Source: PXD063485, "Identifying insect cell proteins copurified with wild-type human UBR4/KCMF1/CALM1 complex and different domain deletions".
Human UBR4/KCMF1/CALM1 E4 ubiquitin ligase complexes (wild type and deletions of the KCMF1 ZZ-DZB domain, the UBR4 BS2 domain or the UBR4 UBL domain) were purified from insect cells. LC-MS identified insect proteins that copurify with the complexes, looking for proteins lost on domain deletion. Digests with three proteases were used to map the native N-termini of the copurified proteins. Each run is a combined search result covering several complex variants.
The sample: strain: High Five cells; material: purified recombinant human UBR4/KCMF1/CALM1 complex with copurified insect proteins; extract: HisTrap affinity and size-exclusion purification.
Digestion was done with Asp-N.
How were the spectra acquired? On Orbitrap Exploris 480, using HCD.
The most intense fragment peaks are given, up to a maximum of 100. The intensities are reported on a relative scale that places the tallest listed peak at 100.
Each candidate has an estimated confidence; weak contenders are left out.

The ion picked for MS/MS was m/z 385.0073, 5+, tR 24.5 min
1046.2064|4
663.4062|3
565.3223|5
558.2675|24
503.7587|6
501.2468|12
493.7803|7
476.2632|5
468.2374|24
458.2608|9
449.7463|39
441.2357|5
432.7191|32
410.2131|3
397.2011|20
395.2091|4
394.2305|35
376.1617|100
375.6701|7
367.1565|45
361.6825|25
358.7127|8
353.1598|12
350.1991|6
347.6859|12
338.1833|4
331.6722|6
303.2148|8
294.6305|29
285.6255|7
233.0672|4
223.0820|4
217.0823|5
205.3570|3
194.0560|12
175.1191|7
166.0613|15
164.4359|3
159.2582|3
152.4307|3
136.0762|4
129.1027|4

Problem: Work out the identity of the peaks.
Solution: 175.12 (y1+), 217.08 (a2+), 303.21 (y2+), 350.20 (y5-NH3++), 358.71 (y5++), 361.68 (b6++), 394.23 (y6++), 397.20 (b7++), 432.72 (b8++), 449.75 (y7-NH3++), 458.26 (y7++), 468.24 (b9++), 493.78 (y8++), 503.76 (b10++)

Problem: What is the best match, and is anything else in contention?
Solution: DELRAHAAAAQAQREKR (99%)

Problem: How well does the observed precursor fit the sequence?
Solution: With a calculated m/z of 385.0080, the error comes to -1.9 ppm.

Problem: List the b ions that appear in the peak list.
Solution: b6, b7, b8, b9 and b10.

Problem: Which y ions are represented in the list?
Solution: y1, y2, y5, y6, y7 and y8.

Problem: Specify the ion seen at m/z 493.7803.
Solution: Ion y8++ is the peak at m/z 493.7803: the last 8 residues (AQAQREKR), charge 2+.